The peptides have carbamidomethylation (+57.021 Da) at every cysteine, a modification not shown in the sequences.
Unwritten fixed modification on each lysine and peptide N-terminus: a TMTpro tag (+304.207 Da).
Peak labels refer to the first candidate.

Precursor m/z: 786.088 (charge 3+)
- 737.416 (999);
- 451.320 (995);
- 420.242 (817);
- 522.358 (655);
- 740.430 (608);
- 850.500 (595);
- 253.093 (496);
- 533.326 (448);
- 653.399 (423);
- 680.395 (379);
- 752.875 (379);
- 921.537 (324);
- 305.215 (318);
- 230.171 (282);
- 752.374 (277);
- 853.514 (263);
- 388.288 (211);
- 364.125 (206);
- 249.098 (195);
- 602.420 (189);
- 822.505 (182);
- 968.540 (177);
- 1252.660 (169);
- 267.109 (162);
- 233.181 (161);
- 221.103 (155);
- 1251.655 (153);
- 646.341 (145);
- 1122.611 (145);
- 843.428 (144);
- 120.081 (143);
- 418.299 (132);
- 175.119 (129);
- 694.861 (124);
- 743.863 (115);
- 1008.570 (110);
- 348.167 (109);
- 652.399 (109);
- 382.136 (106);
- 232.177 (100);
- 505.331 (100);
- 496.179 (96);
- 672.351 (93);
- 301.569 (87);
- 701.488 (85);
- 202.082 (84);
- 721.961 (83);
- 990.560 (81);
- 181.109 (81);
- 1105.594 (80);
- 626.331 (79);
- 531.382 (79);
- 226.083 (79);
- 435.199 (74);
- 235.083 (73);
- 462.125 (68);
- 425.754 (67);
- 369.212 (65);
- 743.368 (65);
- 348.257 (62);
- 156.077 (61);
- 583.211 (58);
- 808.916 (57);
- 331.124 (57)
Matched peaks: 451.320 = y1, 522.358 = y2, 653.399 = y3, 740.430 = y4, 853.514 = y5, 968.540 = y6, 1105.594 = y7, 646.341 = y15+++, 420.242 = b1, 533.326 = b2, 680.395 = b3, 737.416 = b4, 850.500 = b5, 921.537 = b6, 1008.570 = b7, 1122.611 = b8, 1251.655 = b9, 694.861 = b10++, 752.374 = b11++, 808.916 = b12++, 990.560 = b7-H2O, 743.368 = b11-H2O++, 743.863 = b11-NH3++, 843.428 = b13-H2O++, 505.331 = a2, 652.399 = a3, 822.505 = a5, 202.082 = internal SN, 249.098 = internal EH-H2O, 253.093 = internal HD, 267.109 = internal EH, 331.124 = internal SNE, 364.125 = internal EHD-H2O, 382.136 = internal EHD, 496.179 = internal NEHD, 120.081 = immonium F, 305.215 = cleaved tag, 752.875 = b11++ M+1, 1252.660 = b9 M+1
Candidates:
#1 DLFGLASNEHDLSMAK (0.99)
Mods: only the fixed ones | Calculated monoisotopic mass: 2355.2390 Da | Backbone bonds with an ion: 15 of 15 | Protein: DCC-interacting protein 13-beta (Appl2, B4F779) | Residues: 131-146 | Measured neutral mass: 2355.242 Da

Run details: The biological material was derived from Rattus norvegicus. Recorded for this sample: material: whole brain. enzyme=trypsin. Fragmentation by HCD; spectra measured on Orbitrap Fusion.